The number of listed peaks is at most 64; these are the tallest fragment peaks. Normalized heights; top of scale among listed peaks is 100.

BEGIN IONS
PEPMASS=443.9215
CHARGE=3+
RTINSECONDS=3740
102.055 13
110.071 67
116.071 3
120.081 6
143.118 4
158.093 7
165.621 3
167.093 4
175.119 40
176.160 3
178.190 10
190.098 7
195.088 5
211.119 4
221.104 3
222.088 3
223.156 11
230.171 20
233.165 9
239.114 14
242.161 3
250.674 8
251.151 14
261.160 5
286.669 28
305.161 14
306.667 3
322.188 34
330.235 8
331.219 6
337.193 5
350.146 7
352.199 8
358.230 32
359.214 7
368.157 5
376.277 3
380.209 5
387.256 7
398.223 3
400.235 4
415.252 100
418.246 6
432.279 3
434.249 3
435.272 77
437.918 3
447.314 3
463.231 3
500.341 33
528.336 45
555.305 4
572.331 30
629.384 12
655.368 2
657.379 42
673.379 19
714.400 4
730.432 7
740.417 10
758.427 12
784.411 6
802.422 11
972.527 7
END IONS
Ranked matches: {"[+229.1629]-QGIETHLFR": 0.99}
Mods: a TMT 6/10/11-plex tag on the N-terminus | Calculated monoisotopic mass: 1328.7404 Da | Mass error: +1.7 ppm | Intensity explained: 89% | Protein match: Beta-1-syntrophin (SNTB1, Q13884) | Location: 406-414 | Organism: Homo sapiens | Measured neutral mass: 1328.743 Da | Residues the ladder does not order: none
Peaks accounted for:
y1	175.119
y2	322.188
y3	435.272
y4	572.331
y4++	286.669
y5	673.379
y5++	337.193
y6	802.422
y8	972.527
b1	358.230
b2	415.252
b3	528.336
b4	657.379
b5	758.427
y1-NH3	158.093
y2-NH3	305.161
y3-NH3	418.246
y4-NH3	555.305
y5-H2O	655.368
y6-H2O	784.411
b2-NH3	398.223
b5-H2O	740.417
a1	330.235
a2	387.256
a3	500.341
a4	629.384
a5	730.432
parent-H2O+++	437.918
int. TH-CO	211.119
int. TH-H2O	221.104
int. HL-CO	223.156
int. LF-CO	233.165
int. TH	239.114
int. HL	251.151
int. LF	261.160
int. ETH-H2O	350.146
int. THL	352.199
int. ETH	368.157
imm. E	102.055
imm. H	110.071
imm. F	120.081
intact tag	230.171

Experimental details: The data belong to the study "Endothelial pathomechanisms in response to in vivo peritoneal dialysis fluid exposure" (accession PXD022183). Organism: Homo sapiens. The proteins underwent trypsin digestion. Fragmentation by HCD; spectra measured on Q Exactive.